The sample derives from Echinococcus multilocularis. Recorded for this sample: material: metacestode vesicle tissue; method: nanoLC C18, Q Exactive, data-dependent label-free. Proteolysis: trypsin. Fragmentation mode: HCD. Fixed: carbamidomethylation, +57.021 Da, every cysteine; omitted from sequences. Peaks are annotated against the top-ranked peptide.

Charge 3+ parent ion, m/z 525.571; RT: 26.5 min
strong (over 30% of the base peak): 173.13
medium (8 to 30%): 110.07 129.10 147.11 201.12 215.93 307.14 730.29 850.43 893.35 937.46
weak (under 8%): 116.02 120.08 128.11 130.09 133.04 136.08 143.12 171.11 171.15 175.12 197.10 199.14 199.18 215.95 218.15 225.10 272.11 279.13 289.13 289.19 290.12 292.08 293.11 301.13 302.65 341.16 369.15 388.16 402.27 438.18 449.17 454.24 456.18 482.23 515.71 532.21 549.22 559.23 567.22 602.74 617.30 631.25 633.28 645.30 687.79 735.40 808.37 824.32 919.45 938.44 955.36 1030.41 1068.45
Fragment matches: H immonium at 110.07, y1-H2O at 129.10, y1-NH3 at 130.09, C(cam) immonium at 133.04, Y immonium at 136.08, internal LG-CO at 143.12, y1 at 147.11, internal LG at 171.11, a2 at 173.13, internal SH-CO at 197.10, b2 at 201.12, internal SH at 225.10, y2-H2O at 289.13, y2-NH3 at 290.12, internal MC at 292.08, internal YE at 293.11, internal HY at 301.13, y2 at 307.14, internal GSSH at 369.15, internal SHY at 388.16, y3 at 438.18, internal YYE at 456.18, y7^2 at 515.71, y4-H2O at 549.22, y8^2 at 559.23, y4 at 567.22, y9^2 at 602.74, y10^2 at 631.25, y11^2 at 687.79, y5 at 730.29, y6 at 893.35, y7 at 1030.41
Hits:
- SLLGSSHYYEMCK (secure, 99%)
Calculated monoisotopic mass: 1573.6905 Da
Matched intensity: 70%
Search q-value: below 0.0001
From protein: Dihydrolipoyl dehydrogenase (EmuJ_000870200, A0A068Y997)
Protein positions: 76-88
Species: Echinococcus multilocularis
Observed mass: 1573.691 Da
Stretches of unproven order: S1-L2
Probable co-eluting peptide: ISDGFELAAK (2+), giving y2 at 218.15, y3 at 289.19, y4 at 402.27, y7 at 735.40, y8 at 850.43, y9 at 937.46